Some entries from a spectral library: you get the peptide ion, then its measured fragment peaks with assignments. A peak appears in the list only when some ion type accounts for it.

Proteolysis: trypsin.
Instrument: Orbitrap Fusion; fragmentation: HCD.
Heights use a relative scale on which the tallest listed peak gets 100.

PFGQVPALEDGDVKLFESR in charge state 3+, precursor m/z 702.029
169.097	28	internal PA
175.119	17	y1
186.087	25	internal GQ
215.139	9	internal LE-CO
217.134	66	a2
243.134	18	internal LE
245.128	24	b2
262.151	26	y2
282.181	10	internal PAL
302.150	21	b3
333.155	23	internal FGQ
390.223	8	y6++
402.212	13	a4
411.223	8	internal PALE
430.209	39	b4
501.281	14	a5
525.785	12	y9++
529.276	24	b5
538.262	21	y4
647.818	13	y11++
651.346	37	y5
704.350	12	y12++
739.880	12	y13++
740.376	13	y13++ 13C
779.439	35	y6
779.899	14	y14-NH3++
788.404	100	y14++
837.936	14	y15++
878.507	26	y7
1050.557	43	y9
1165.582	34	y10
1294.625	40	y11
1407.701	9	y12
1408.711	13	y12 13C
1478.743	9	y13
1575.796	34	y14
Estimated probability: 99%